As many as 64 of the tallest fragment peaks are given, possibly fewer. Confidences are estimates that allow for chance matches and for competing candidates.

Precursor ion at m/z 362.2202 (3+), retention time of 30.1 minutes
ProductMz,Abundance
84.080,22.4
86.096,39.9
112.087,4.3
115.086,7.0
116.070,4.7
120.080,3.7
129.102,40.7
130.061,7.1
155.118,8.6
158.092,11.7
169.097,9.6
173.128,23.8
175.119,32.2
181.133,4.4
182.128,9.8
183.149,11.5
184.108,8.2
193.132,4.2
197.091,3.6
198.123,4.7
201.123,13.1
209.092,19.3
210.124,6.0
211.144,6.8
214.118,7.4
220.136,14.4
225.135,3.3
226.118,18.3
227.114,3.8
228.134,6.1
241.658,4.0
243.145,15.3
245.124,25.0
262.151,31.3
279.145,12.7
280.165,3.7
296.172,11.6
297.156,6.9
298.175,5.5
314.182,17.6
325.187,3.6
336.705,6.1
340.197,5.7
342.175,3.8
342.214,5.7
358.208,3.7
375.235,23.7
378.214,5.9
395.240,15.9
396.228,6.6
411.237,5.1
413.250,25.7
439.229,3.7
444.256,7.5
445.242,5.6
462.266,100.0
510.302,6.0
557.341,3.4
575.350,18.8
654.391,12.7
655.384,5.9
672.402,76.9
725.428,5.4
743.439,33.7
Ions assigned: y1 at 175.119, y2 at 262.151, y3 at 375.235, y4 at 462.266, y5 at 575.350, y6 at 672.402, y6++ at 336.705, y7 at 743.439, b2 at 214.118, b3 at 342.214, b4 at 413.250, b5 at 510.302, y1-NH3 at 158.092, y2-NH3 at 245.124, y3-NH3 at 358.208, y4-H2O at 444.256, y4-NH3 at 445.242, y5-H2O at 557.341, y6-H2O at 654.391, y7-H2O at 725.428, b2-NH3 at 197.091, b3-NH3 at 325.187, b4-H2O at 395.240, b4-H2O++ at 198.123, AP internal at 169.097, LS-CO internal at 173.128, PL-CO internal at 183.149, LS internal at 201.123, PL internal at 211.144, NK internal at 243.145, PLS-H2O internal at 280.165, PLS internal at 298.175, NKA internal at 314.182, NKAP internal at 411.237, imm. K-NH3 at 84.080, imm. L/I at 86.096, imm. R-NH3 at 112.087
Leading candidate: VNKAPLSLSR
Match probability: 99%
Modified residues: none; Bonds covered: 8 of 9; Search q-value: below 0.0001; Neutral mass: 1083.639 Da

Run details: Derived from Arabidopsis thaliana. Experimental condition: genotype: DCS1 overexpression (YFP tag); treatment: immunoprecipitation bait DCS1 (YFP tag). Proteolysis was carried out with trypsin. Spectra from Orbitrap Fusion, fragmentation method HCD.